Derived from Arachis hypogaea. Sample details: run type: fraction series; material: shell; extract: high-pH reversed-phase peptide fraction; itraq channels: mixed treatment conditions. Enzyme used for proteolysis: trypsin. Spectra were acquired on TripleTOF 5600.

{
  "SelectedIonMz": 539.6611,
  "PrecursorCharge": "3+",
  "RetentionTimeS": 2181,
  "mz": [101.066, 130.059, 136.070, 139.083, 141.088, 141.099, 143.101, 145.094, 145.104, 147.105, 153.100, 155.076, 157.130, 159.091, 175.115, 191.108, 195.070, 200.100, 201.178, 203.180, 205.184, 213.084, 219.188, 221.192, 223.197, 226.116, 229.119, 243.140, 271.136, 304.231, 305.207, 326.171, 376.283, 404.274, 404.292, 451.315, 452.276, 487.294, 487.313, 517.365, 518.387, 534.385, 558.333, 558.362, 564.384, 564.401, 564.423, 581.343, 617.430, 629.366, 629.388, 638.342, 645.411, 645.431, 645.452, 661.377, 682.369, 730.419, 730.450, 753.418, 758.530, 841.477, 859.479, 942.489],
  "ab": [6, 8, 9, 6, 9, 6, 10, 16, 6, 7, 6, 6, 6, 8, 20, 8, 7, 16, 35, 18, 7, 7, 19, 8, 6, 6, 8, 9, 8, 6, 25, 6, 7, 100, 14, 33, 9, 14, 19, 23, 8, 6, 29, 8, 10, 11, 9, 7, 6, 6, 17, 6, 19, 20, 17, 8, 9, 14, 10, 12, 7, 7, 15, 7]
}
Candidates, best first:
  (+304.21)-VLQLETAAGAAIR, 99%
PTMs: an iTRAQ 8-plex tag on the N-terminus
Molecular formula: C64[13C]7H125N20[15N]O21
Precursor mass error: +3.1 ppm
Intensity explained: 33%
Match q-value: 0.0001
Precursor neutral mass: 1615.961 Da
Fragment matches:
175.12  y1
200.10  internal AAG
376.28  a1
404.27  b1
487.29  y5
517.37  b2
558.33  y6
617.43  a3
629.37  y7
645.43  b3
730.42  y8
859.48  y9